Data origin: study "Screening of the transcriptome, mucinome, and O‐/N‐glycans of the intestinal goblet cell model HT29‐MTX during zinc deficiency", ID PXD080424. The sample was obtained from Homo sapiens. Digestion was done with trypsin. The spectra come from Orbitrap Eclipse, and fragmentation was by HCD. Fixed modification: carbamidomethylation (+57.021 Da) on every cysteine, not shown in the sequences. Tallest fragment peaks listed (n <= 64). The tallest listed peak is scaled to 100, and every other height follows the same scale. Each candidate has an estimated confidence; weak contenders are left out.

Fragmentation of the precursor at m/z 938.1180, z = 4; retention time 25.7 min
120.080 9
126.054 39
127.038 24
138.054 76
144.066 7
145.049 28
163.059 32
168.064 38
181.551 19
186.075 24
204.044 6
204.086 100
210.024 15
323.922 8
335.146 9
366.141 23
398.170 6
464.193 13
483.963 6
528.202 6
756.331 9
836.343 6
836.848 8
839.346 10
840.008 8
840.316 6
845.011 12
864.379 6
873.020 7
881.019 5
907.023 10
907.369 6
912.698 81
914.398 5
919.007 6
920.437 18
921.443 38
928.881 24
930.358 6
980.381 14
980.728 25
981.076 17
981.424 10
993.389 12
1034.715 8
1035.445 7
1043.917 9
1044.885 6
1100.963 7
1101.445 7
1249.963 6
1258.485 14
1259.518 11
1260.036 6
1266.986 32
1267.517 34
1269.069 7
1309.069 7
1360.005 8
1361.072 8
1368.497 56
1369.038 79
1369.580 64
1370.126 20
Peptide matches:
1. FAN[Glycan:HexNAc2Hex5]NTEGQCGTCTNDRKDECR (confidence 0.90)
Formula: C142H229N37O75S3
Backbone bonds with an ion: 8 of 20
Order not fixed by the main ion series: F1-N3, G7-Q8, G10-D18, C20-R21
Peak identities:
120.080 9 imm(F)
126.054 39 ?
127.038 24 ?
138.054 76 HexNAc fragment oxonium
144.066 7 HexNAc fragment oxonium
145.049 28 ?
163.059 32 ?
168.064 38 HexNAc-2H2O oxonium
181.551 19 ?
186.075 24 HexNAc-H2O oxonium
204.044 6 ?
204.086 100 HexNAc oxonium
210.024 15 ?
323.922 8 ?
335.146 9 y2
366.141 23 HexHexNAc oxonium
398.170 6 ?
464.193 13 y3
483.963 6 ?
528.202 6 Hex2HexNAc oxonium
756.331 9 y12^2+
836.343 6 y13^2+
836.848 8 y13^2+ isotope
839.346 10 ?
840.008 8 ?
840.316 6 ?
845.011 12 Y0^3+
864.379 6 ?
873.020 7 ?
881.019 5 ?
907.023 10 ?
907.369 6 ?
912.698 81 Y1^3+
914.398 5 ?
919.007 6 ?
920.437 18 ?
921.443 38 ?
928.881 24 y15^2+
930.358 6 ?
980.381 14 Y2^3+
980.728 25 ?
981.076 17 ?
981.424 10 ?
993.389 12 y16^2+
1034.715 8 ?
1035.445 7 ?
1043.917 9 y17^2+
1044.885 6 ?
1100.963 7 y18^2+
1101.445 7 ?
1249.963 6 ?
1258.485 14 ?
1259.518 11 ?
1260.036 6 ?
1266.986 32 ?
1267.517 34 ?
1269.069 7 ?
1309.069 7 ?
1360.005 8 ?
1361.072 8 ?
1368.497 56 ?
1369.038 79 ?
1369.580 64 ?
1370.126 20 ?